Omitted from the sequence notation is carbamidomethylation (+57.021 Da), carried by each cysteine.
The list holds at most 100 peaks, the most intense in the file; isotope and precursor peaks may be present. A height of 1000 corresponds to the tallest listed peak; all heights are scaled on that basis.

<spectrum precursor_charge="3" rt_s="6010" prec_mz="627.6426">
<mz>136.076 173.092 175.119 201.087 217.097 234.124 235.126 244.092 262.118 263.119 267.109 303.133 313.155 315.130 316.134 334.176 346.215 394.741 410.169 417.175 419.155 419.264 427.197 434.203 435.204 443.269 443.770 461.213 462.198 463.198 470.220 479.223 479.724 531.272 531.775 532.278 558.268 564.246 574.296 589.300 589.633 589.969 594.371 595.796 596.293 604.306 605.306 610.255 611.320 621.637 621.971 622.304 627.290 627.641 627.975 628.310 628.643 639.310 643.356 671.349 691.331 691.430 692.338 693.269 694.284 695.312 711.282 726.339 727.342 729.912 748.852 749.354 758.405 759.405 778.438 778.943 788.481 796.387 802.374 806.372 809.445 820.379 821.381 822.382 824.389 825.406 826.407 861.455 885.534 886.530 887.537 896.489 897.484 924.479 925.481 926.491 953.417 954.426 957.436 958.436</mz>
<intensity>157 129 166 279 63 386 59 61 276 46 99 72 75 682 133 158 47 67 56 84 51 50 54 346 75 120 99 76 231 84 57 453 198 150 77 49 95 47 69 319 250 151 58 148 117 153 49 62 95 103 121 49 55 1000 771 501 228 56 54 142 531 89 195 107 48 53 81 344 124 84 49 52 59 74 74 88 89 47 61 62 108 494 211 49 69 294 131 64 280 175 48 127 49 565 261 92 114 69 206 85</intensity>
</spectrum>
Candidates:
* DLRPEDVVHESGSLGDR [98%]
PTMs: none | Chemical formula: C77H125N25O30 | Error: +1.9 ppm | Backbone bonds with an ion: 11 of 16 | Source protein: Synaptotagmin-like protein 4 (SYTL4, Q96C24) | Species: Homo sapiens
Assigned peaks: 175.12 y1; 470.22 y9-H2O^2; 479.22 y9^2; 479.72 y9^2 M+1; 531.27 b9^2; 531.78 b9^2 M+1; 532.28 b9^2 M+2; 589.30 y16^3; 589.63 y16^3 M+1; 589.97 y16^3 M+2; 595.80 b10^2; 596.29 b10^2 M+1; 604.31 y6; 605.31 y6 M+1; 611.32 b5; 621.64 prec-H2O^3; 621.97 prec-H2O^3 M+1; 622.30 prec-H2O^3 M+2; 627.64 prec^3; 627.98 prec^3 M+1; 628.31 prec^3 M+2; 628.64 prec^3 M+3; 639.31 b11^2; 691.33 y7; 692.34 y7 M+1; 726.34 b6; 727.34 b6 M+1; 748.85 y14^2; 749.35 y14^2 M+1; 796.39 b15^2; 802.37 y8-H2O; 820.38 y8; 821.38 y8 M+1; 822.38 y8 M+2; 825.41 b7; 826.41 b7 M+1; 896.49 a8; 897.48 a8 M+1; 924.48 b8; 925.48 b8 M+1; 926.49 b8 M+2; 957.44 y9; 958.44 y9 M+1

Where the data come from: Source species: Homo sapiens. Sample conditions: material: peripheral blood mononuclear cell nuclear extract; treatment: none (nuclear proteome); extract: nuclear extract, FASP digest; method: label-free, SAX fractionation; fraction: SAX pH 6. The method of fragmentation was HCD.